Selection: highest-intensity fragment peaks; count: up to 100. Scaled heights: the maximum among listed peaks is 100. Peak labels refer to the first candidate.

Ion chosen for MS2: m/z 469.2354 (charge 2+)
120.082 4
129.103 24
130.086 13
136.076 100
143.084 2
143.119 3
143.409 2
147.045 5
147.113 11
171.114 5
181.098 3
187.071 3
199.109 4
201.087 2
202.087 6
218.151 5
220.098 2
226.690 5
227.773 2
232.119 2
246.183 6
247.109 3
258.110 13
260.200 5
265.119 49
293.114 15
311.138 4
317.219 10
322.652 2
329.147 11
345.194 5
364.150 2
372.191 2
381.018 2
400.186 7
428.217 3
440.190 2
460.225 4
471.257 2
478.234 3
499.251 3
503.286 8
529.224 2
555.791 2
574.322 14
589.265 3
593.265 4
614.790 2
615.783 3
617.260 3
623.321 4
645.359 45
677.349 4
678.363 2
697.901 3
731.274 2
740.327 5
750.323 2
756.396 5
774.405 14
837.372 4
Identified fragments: y1 147.113, y2 246.183, y3 317.219, y5 503.286, y6 574.322, y7 645.359, y8 774.405, b2 293.114, b3 364.150, y1-18 129.103, y1-17 130.086, y8-18 756.396, a2 265.119, int(AA) 143.084, int(AV-28) 143.119, int(AV) 171.114, int(GE) 187.071, int(EA) 201.087, int(AGE) 258.110, int(EAAG) 329.147, Y immonium 136.076
Likeliest peptide: YEAAGEAVK, very strong
Mods: none | Chemical formula: C41H64N10O15 | Theoretical neutral mass: 936.4553 Da | Mass error: +1.1 ppm | Intensity explained: 73% | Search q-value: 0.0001 | Source protein: NF-kappa-B-repressing factor (NKRF, O15226) | Location: 501-509 | Organism: Homo sapiens | Measured neutral mass: 936.456 Da

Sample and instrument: The specimen is from Homo sapiens. Sample conditions: strain: HEK293T; material: nuclear extract; extract: pull-down with biotinylated G4-containing core promoter DNA; treatment: vehicle (DMSO). Protease used: trypsin. How were the spectra acquired? On Orbitrap Exploris 480, using HCD.